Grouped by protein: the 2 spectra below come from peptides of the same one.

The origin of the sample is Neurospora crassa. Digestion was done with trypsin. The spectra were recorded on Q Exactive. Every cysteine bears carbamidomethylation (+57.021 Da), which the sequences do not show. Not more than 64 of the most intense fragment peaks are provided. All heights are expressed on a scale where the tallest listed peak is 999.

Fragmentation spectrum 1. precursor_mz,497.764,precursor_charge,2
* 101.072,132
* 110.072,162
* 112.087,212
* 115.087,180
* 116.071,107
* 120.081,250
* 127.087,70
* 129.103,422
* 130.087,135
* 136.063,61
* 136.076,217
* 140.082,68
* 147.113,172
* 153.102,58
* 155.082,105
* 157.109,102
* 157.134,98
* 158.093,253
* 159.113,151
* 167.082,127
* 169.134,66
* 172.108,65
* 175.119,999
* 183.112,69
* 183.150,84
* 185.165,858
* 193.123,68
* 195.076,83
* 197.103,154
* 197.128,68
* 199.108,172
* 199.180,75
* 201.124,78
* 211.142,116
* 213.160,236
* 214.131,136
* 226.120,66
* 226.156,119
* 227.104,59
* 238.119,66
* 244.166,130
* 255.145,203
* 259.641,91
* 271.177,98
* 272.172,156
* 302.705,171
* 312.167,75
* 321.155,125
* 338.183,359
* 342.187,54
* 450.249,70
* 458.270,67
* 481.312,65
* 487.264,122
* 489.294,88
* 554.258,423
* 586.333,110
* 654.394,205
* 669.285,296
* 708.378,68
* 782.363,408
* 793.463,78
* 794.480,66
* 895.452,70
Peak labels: 175.12 = y1+, 338.18 = y2+, 554.26 = y4+, 669.29 = y5+, 782.36 = y6+, 895.45 = y7+, 213.16 = b2+, 157.11 = y1-H2O+, 158.09 = y1-NH3+, 321.16 = y2-NH3+, 185.17 = a2+, 112.09 = imm. R-NH3, 136.08 = imm. Y
What it could be: {"VIIDSEYR": "high, 99%"}

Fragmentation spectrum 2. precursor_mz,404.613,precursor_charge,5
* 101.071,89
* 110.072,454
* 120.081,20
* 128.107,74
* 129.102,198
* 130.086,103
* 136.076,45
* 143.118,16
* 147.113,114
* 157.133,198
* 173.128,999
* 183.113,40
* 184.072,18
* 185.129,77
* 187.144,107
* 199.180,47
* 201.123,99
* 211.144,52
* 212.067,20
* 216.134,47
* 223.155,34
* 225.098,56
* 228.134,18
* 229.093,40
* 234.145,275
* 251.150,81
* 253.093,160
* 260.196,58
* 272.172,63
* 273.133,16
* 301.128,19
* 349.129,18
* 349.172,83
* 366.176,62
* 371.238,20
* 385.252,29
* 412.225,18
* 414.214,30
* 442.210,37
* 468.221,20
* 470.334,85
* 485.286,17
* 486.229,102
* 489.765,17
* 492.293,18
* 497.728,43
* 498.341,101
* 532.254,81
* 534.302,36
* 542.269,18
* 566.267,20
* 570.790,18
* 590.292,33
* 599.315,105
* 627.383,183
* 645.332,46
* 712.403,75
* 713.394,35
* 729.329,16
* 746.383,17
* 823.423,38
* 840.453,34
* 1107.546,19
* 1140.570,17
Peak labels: 147.11 = y1+, 234.15 = y2+, 349.17 = y3+, 486.23 = y4+, 599.32 = y5+, 712.40 = y6+, 840.45 = y7+, 1140.57 = y9+, 570.79 = y9++, 201.12 = b2+, 590.29 = b10++, 129.10 = y1-H2O+, 130.09 = y1-NH3+, 216.13 = y2-H2O+, 468.22 = y4-H2O+, 823.42 = y7-NH3+, 412.23 = y7-NH3++, 183.11 = b2-H2O+, 645.33 = b11-H2O++, 173.13 = a2+, 223.16 = int HL-CO, 225.10 = int SH, 228.13 = int LN, 229.09 = int NN, 251.15 = int HL, 253.09 = int HD, 273.13 = int YH-CO, 301.13 = int YH, 366.18 = int LHD, 414.21 = int HLY, 492.29 = int HQIL, 542.27 = int LYHQ, 101.07 = imm. Q, 110.07 = imm. H, 136.08 = imm. Y
What it could be: {"SLLNNSHLYHQILHDSK": "high, 99%"}

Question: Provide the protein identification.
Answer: Dihydrolipoyl dehydrogenase (NCU02407, Q7S477).

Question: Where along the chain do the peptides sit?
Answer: SLLNNSHLYHQILHDSK (88-104), VIIDSEYR (333-340).

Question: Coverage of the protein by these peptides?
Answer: They cover 5% of the protein, 25 of its 504 residues.